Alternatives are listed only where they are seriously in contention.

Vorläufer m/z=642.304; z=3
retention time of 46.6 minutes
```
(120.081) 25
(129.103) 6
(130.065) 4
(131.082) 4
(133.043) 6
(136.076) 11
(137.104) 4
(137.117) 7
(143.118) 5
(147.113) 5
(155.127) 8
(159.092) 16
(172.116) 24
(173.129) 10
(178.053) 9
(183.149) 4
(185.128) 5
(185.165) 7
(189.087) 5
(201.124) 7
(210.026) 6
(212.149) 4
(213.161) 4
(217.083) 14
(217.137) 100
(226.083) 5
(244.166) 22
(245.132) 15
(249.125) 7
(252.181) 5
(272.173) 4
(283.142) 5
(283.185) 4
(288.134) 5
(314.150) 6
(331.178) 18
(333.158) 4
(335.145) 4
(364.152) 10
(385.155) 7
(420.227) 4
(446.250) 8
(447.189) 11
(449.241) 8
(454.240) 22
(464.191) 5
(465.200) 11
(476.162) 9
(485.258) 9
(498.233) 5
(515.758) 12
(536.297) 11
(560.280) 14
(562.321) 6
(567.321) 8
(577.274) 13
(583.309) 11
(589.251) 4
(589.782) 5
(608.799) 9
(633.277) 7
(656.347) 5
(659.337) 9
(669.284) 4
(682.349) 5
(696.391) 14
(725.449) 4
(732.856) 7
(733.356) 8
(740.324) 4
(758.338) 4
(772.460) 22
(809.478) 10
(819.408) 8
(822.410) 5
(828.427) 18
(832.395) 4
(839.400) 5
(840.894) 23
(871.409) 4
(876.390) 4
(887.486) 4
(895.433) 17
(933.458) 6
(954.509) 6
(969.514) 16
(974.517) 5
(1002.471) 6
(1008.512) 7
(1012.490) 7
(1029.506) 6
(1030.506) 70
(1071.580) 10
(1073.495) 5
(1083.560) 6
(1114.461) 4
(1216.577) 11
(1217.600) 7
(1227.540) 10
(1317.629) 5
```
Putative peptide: MISEFTWPNHDLPSDK[Label:13C(6)15N(2)]
Confidence in the match: 99%
PTMs: a heavy SILAC label on K16
Molecular formula: C80[13C]6H125N19[15N]2O27S
Monoisotopic mass: 1923.8916 Da
Share of listed intensity explained: 42%
Protein match: Unconventional myosin-Id (MYO1D, O94832)
Protein positions: 641-656
Species: Homo sapiens
Assignments:
120.081 → imm F
137.117 → y1-18
155.127 → y1
159.092 → imm W
217.137 → a2
245.132 → b2
314.150 → b3-18
364.152 → int(SEF)
454.240 → y4
464.191 → int(PNHD)
465.200 → int(SEFT)
515.758 → y9^2
567.321 → y5
577.274 → int(PNHDL)
608.799 → y10^2
682.349 → y6
732.856 → y12^2
733.356 → y12^2 iso1
819.408 → y7
840.894 → y14^2
933.458 → y8
1012.490 → y9-18
1030.506 → y9
1216.577 → y10
1317.629 → y11

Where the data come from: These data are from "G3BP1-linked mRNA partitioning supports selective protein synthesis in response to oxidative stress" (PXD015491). This sample is of Homo sapiens origin. Experimental condition: strain: PC-3; material: cells; extract: streptavidin pull-down of APEX-biotinylated proteins; silac mix: light empty-vector APEX control and heavy APEX-G3BP1. Digest: trypsin. The mass spectrometer used was Orbitrap Fusion Lumos, with HCD as the fragmentation method.